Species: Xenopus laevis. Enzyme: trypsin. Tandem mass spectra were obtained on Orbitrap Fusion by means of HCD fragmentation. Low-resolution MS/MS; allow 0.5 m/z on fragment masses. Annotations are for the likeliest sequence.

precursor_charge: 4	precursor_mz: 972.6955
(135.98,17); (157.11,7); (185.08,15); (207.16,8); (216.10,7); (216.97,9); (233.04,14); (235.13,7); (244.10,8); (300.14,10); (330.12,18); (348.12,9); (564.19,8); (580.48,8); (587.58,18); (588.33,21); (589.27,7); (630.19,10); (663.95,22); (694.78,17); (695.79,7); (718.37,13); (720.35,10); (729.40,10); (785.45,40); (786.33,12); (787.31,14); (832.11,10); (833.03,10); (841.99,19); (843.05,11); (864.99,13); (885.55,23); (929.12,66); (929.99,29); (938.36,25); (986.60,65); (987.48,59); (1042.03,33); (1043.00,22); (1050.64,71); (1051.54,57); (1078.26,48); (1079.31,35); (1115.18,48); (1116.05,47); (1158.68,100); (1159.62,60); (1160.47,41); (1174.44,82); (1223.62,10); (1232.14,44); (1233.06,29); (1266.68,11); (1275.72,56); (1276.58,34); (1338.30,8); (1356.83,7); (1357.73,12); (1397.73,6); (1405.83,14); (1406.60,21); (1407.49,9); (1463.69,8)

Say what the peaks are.
216.10 -> y3++, 663.95 -> y11++, 785.45 -> y13++, 841.99 -> y14++, 885.55 -> y15++, 929.12 -> y16++, 986.60 -> y17++, 1050.64 -> y18++, 1115.18 -> y19++, 1158.68 -> y20++, 1232.14 -> y21++, 1275.72 -> y22++, 1405.83 -> y24++, 1463.69 -> y25++, 185.08 -> b2+, 300.14 -> b3+, 630.19 -> b6+, 832.11 -> b8+, 1078.26 -> b10+, 588.33 -> b11++, 1266.68 -> y22-H2O++, 157.11 -> a2+, 1338.30 -> b12+ or b24++, 135.98 -> Y immonium, 1079.31 -> b10+ M+1

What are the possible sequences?
1. IADSQDDSMDPYSFSEQDSSLNENLSQSLRPQRK [99%]

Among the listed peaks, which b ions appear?
b2, b3, b6, b8, b10 and b11.